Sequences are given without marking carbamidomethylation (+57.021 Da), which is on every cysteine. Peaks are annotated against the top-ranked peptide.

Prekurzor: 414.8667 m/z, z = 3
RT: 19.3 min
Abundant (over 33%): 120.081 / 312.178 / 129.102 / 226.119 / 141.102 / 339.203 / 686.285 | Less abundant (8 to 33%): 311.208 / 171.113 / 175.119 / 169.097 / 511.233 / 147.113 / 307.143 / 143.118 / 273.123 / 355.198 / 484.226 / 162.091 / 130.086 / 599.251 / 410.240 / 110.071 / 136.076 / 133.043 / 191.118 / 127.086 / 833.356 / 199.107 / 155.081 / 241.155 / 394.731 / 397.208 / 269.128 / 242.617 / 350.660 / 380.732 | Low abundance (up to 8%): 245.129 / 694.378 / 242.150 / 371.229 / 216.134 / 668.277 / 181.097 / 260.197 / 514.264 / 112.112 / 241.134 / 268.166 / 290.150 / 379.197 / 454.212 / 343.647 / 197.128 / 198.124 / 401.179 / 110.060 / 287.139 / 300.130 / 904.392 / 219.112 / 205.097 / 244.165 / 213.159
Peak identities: 175.119 is y1 | 312.178 is y2 | 484.226 is y4 | 242.617 is y4^2+ | 599.251 is y5 | 300.130 is y5^2+ | 686.285 is y6 | 343.647 is y6^2+ | 833.356 is y7 | 904.392 is y8 | 169.097 is b2 | 226.119 is b3 | 339.203 is b4 | 410.240 is b5 | 668.277 is y6-18 | 141.102 is a2 | 198.124 is a3 | 311.208 is a4 | 143.118 is internal-GL-28 | 171.113 is internal-GL | 191.118 is internal-AF-28 | 219.112 is internal-AF | 242.150 is internal-AGL | 110.071 is immonium H | 120.081 is immonium F
Likeliest peptide: (+26.02)-AAGLAFSDGDHR, 90%
PTMs: an acetaldehyde adduct on the N-terminus | Cleavages seen: 9 of 11 | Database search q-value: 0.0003 | Precursor neutral mass: 1241.578 Da | Residues whose order the peaks leave open: A1-A2, G9-D10

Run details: Enzymatic digestion was performed using trypsin. Analysis was carried out on Q Exactive.